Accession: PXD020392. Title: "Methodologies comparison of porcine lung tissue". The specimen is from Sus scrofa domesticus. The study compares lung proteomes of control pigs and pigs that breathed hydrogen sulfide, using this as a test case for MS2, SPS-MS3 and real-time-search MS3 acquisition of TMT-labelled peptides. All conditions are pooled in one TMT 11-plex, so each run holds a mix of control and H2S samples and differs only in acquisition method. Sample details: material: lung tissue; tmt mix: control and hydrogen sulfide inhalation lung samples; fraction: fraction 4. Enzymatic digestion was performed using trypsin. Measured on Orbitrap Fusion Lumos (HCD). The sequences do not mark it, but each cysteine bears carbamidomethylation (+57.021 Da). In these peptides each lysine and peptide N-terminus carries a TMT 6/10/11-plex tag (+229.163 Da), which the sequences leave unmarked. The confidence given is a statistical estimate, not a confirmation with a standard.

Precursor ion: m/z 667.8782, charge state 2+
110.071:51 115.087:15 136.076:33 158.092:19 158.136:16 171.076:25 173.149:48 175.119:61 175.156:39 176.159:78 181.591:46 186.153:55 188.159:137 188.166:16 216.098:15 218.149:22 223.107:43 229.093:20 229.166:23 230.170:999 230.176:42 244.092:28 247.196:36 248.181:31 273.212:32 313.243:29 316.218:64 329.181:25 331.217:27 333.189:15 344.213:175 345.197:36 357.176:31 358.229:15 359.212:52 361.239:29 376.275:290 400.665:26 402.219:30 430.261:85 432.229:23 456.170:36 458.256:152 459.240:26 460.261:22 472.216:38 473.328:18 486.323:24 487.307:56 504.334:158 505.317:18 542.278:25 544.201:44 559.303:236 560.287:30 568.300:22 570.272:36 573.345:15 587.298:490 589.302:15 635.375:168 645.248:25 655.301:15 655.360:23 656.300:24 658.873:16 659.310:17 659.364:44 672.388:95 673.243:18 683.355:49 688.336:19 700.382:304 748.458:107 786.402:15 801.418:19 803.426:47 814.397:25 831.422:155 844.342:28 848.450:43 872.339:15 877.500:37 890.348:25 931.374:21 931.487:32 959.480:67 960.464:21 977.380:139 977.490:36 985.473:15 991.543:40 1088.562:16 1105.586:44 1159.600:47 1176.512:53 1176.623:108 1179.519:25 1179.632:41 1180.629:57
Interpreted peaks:
376.275: y1
504.334: y2
635.375: y3
748.458: y4
877.500: y5
991.543: y6
344.213: b1
458.256: b2
587.298: b3
700.382: b4
831.422: b5
959.480: b6
486.323: y2-H2O
487.307: y2-NH3
570.272: b3-NH3
683.355: b4-NH3
814.397: b5-NH3
316.218: a1
430.261: a2
559.303: a3
672.388: a4
803.426: a5
931.487: a6
658.873: precursor-H2O(2+)
659.364: precursor-NH3(2+)
216.098: int. NE-CO
244.092: int. NE
357.176: int. NEL
230.170: cleaved tag
Top hit: NNELMQK (almost certain, 99%)
Modified residues: only the fixed ones
Formula: C51[13C]8H101N13[15N]2O17S
Calculated mass: 1333.7430 Da
Matched intensity: 63%
Cleavages seen: 6 of 6
Neutral mass: 1333.742 Da
Order taken from the database: none